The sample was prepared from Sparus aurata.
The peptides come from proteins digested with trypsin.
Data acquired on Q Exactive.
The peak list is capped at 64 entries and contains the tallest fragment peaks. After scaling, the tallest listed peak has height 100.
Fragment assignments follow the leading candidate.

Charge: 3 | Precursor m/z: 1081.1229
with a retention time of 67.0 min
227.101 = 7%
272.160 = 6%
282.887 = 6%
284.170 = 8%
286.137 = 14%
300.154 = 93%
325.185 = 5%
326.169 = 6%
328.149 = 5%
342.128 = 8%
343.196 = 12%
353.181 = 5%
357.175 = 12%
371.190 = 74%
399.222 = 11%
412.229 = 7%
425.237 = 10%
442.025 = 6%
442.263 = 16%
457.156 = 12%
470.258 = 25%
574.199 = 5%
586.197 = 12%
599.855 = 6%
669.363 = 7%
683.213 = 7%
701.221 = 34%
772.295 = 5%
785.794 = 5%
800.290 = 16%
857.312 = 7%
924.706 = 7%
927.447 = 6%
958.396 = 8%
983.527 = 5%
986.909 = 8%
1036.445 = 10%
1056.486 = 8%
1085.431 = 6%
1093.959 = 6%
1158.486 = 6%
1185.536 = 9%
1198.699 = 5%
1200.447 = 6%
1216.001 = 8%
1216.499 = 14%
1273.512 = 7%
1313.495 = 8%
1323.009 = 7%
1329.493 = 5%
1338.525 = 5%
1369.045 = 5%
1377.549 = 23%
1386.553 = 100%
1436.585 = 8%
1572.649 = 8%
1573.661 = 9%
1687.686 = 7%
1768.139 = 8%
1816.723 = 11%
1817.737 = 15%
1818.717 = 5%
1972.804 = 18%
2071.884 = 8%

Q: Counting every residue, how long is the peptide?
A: A total of 28 residues.

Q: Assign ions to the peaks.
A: 284.170 y2; 412.229 y3; 669.363 y5; 927.447 y7; 1056.486 y8; 1185.536 y9; 1572.649 y12; 1687.686 y13; 1816.723 y14; 958.396 y15++; 1972.804 y16; 986.909 y16++; 2071.884 y17; 1036.445 y17++; 1093.959 y18++; 1158.486 y19++; 1216.001 y20++; 1273.512 y21++; 1386.553 y23++; 300.154 b3; 371.190 b4; 470.258 b5; 1377.549 y23-H2O++; 353.181 b4-H2O; 272.160 a3; 343.196 a4; 442.263 a5; 227.101 int(PE); 286.137 int(GVE); 326.169 int(VPE); 342.128 int(PED); 399.222 int(DLAV); 457.156 int(PEDD); 586.197 int(PEDDE); 701.221 int(PEDDED); 1216.499 y20++ iso1; 1573.661 y12 iso1; 1817.737 y14 iso1

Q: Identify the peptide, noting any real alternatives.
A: ADLAVPEDDEDVGVEDEEEEEEEKEQHK
Confidence: 99%
Competing matches: none found

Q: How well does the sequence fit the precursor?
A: The error is -3.7 ppm relative to the theoretical m/z of 1081.1269.